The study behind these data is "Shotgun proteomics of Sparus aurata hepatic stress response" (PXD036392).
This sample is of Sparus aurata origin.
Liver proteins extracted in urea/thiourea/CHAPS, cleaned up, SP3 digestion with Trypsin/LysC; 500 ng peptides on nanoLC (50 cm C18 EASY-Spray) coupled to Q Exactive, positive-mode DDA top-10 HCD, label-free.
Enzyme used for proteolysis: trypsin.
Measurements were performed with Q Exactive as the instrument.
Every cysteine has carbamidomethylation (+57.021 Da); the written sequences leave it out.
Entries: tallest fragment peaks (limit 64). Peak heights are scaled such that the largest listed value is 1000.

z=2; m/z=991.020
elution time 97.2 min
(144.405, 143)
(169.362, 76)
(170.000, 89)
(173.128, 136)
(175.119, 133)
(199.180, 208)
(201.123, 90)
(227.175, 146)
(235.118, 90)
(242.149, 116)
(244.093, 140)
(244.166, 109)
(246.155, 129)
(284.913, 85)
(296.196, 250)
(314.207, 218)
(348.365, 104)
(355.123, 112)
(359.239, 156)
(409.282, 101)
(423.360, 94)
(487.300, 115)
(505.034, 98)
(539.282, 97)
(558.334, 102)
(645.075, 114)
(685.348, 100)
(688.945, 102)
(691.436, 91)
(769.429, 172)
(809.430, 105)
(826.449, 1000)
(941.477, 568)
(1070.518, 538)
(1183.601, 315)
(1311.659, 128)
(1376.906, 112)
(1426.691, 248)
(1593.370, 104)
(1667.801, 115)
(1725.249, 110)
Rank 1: ILSLQDQLEN(+0.98)GPNAQLAR - 0.99
Modifications: deamidation on N10
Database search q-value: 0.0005
Protein match: Ribosome binding protein 1a (RRBP1, A0A671YV38)
Protein positions: 445-462
Order not shown by the fragments: L4-Q5, P12-N13
Annotated peaks:
826.449 → y8
941.477 → y9
1070.518 → y10
1183.601 → y11
296.196 → b3-H2O
1426.691 → y13
314.207 → b3
199.180 → a2
769.429 → y7
359.239 → y3
227.175 → b2
244.093 → int(QD)
173.128 → int(LS-CO)
175.119 → y1
246.155 → y2
1311.659 → y12
242.149 → int(LQ)
487.300 → y4
809.430 → y8-NH3
558.334 → y5
409.282 → b4-H2O
201.123 → int(LS)